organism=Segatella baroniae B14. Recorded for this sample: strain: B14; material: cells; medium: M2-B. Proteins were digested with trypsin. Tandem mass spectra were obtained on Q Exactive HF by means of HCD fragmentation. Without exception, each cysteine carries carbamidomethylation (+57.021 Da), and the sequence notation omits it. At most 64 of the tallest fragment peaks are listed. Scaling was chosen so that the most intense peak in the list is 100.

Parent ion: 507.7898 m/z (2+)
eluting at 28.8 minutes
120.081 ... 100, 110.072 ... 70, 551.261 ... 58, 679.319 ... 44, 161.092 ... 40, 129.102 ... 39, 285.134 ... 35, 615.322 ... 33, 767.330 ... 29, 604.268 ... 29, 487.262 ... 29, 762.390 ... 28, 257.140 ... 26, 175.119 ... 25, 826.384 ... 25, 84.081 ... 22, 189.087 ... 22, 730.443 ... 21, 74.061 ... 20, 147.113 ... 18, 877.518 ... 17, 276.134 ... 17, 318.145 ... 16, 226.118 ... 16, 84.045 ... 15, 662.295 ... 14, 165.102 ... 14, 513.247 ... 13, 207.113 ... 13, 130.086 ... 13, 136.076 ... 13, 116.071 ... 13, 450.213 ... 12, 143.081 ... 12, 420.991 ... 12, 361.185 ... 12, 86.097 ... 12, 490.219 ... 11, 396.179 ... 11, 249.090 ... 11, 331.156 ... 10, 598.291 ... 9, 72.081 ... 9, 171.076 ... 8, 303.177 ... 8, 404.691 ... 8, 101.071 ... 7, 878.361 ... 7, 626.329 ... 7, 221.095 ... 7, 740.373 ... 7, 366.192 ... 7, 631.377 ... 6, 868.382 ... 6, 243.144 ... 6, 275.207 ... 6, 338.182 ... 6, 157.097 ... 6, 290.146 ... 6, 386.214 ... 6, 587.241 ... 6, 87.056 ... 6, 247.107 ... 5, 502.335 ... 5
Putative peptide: HFVEINKK
P(correct): 0.99
Modifications: none; Matched intensity: 40%; Taxon: Segatella baroniae
Explained peaks:
* 72.081 = V immonium
* 84.045 = E-H2O immonium
* 84.081 = K-NH3 immonium
* 86.097 = L/I immonium
* 87.056 = N immonium
* 110.072 = H immonium
* 120.081 = F immonium
* 129.102 = y1-H2O
* 130.086 = y1-NH3
* 147.113 = y1
* 257.140 = a2
* 275.207 = y2
* 285.134 = b2
* 366.192 = b3-H2O
* 502.335 = y4
* 513.247 = b4
* 626.329 = b5
* 631.377 = y5
* 730.443 = y6
* 740.373 = b6
* 877.518 = y7
Likely also present: TSFQTM(ox)QR (2+), giving y1 175.119, b2 189.087, y2 303.177, y3 450.213, y4 551.261, y5 679.319, y6 826.384